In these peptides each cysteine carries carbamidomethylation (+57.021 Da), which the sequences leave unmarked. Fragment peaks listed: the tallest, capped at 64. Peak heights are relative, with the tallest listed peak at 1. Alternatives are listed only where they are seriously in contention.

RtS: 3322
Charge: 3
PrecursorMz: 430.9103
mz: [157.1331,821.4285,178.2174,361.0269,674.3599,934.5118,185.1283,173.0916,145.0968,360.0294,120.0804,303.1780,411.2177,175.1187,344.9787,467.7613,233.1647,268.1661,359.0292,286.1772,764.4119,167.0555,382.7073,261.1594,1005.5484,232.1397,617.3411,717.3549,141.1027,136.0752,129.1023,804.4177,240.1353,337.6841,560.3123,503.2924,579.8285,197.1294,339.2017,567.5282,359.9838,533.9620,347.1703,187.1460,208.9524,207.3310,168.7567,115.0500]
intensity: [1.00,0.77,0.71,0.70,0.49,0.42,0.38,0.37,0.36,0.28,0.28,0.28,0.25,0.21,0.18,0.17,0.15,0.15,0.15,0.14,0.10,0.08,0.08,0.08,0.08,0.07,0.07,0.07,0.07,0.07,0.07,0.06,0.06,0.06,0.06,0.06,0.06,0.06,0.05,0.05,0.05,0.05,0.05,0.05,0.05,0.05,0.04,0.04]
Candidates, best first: {"ALTALFK[GG]EQR": "very strong"}
Modifications: a diglycine remnant of ubiquitin on K7; Formula: C57H95N17O17; Calculated monoisotopic mass: 1289.7092 Da; Matched intensity: 62%; Backbone bonds with an ion: 7 of 9; Source protein: Ataxin-10 (ATXN10, Q9UBB4); Residues: 28-37; Organism: Homo sapiens; Measured neutral mass: 1289.709 Da; Residues whose order the peaks leave open: A1-L2, K7-E8
Peak identities: 120.0804 [immonium F]; 145.0968 [internal TA-CO]; 157.1331 [a2]; 173.0916 [internal TA]; 175.1187 [y1]; 185.1283 [b2]; 233.1647 [internal LF-CO]; 261.1594 [internal LF]; 268.1661 [b3-H2O]; 286.1772 [b3]; 303.1780 [y2]; 337.6841 [y4^2+]; 339.2017 [b4-H2O]; 411.2177 [y5^2+]; 467.7613 [y6^2+]; 674.3599 [y4]; 821.4285 [y5]; 934.5118 [y6]; 1005.5484 [y7]

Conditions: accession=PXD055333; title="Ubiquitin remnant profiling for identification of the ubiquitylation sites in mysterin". The sample was taken from Homo sapiens. Experimental condition: strain: HEK293T; material: cells; extract: K-ε-GG ubiquitin remnant peptide enrichment. Proteolysis was carried out with trypsin. The mass spectrometer used was Orbitrap Fusion Lumos, with HCD as the fragmentation method.